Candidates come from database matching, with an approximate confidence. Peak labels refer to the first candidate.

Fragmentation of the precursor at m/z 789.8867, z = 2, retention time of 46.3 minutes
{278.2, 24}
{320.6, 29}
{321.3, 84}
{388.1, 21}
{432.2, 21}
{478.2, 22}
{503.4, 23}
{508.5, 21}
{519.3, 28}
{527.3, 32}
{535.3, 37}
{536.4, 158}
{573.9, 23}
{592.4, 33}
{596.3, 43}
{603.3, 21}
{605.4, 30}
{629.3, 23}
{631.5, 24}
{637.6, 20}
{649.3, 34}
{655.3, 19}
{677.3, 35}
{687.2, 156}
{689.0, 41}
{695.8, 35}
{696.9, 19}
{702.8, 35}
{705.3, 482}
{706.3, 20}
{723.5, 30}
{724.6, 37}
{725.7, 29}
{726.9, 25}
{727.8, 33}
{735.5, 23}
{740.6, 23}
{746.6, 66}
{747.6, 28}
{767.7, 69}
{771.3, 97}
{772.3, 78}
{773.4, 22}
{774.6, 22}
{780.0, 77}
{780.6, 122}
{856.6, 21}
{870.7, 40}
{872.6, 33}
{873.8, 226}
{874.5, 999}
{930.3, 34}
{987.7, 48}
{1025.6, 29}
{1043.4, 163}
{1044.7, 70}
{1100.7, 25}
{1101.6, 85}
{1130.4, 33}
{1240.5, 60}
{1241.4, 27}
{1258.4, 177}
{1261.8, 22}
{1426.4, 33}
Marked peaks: 321.3 [y_3] | 536.4 [y_5] | 649.3 [y_6] | 874.5 [y_8] | 987.7 [y_9] | 1044.7 [y_10] | 1101.6 [y_11] | 1261.8 [y_12] | 689.0 [y_13^2] | 724.6 [y_14^2] | 478.2 [b_4] | 535.3 [b_5] | 592.4 [b_6] | 705.3 [b_7] | 930.3 [b_9] | 1043.4 [b_10] | 1130.4 [b_11] | 1258.4 [b_12] | 432.2 [y_4-NH3] | 519.3 [y_5-NH3] | 856.6 [y_8-H2O] | 687.2 [b_7-H2O] | 1025.6 [b_10-H2O] | 1240.5 [b_12-H2O] | 780.6 [prec-H2O^2] | 706.3 [b_7 13C] | 1241.4 [b_12-H2O 13C]
Candidate: MADC(+57.02)GGLPQISQPAK(+6.02), 99%
Chemical formula: C59[13C]6H109N19O22S2 | Calculated mass: 1577.7637 Da | Precursor error: -3.1 ppm | Explained intensity: 68% | Source protein: Protein NDRG1 (Ndrg1, Q62433) | Neutral mass: 1577.759 Da | Stretches of unproven order: P8-Q9, P13-K15

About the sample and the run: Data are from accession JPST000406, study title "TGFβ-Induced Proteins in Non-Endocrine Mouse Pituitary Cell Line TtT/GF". The origin of the sample is Mus musculus. The sample: strain: TtT/GF; material: cultured cells; silac mix: vehicle (light) and TGFβ (heavy); fraction: fraction 13. Digest: trypsin. Tandem mass spectra were obtained on LTQ Orbitrap. Low-resolution MS/MS; allow 0.5 m/z on fragment masses.